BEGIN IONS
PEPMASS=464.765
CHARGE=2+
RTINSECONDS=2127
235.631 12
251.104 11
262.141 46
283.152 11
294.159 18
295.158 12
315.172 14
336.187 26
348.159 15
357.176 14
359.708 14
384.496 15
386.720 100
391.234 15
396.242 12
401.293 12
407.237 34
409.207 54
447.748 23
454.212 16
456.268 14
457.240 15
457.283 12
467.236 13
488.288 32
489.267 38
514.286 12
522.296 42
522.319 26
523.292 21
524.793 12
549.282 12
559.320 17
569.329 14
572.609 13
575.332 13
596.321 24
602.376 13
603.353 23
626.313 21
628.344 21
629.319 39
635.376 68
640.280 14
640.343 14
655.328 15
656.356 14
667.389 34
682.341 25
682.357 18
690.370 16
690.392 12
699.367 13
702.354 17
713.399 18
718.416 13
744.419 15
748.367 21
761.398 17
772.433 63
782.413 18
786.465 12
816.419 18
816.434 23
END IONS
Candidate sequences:
1. GVHILFDK | 99%
Mods: none
Chemical formula: C44H69N11O11
Calculated mass: 927.5178 Da
Share of listed intensity explained: 37%
Cleavages seen: 6 of 7
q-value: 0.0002
From protein: 2,3-bisphosphoglycerate-independent phosphoglycerate mutase (gpmI, A0A5C6L5T3)
Position in protein: 296-303
Neutral mass: 927.515 Da
Fragment ions:
y2 +DK: 262.141
y3 +F: 409.207
y4 +L: 522.296
y5 +I: 635.376
y6 +H: 772.433
y6 2+: 386.720
b3 +GVH: 294.159
b4 +I: 407.237
b6 +LF: 667.389
b7 +D: 782.413
int. ILFD: 489.267

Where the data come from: The sample was prepared from Phocaeicola dorei CL02T00C15. Sample conditions: strain: CL02T00C15; medium: SAB+ broth. The digestion used trypsin. The measurements were made on timsTOF Pro.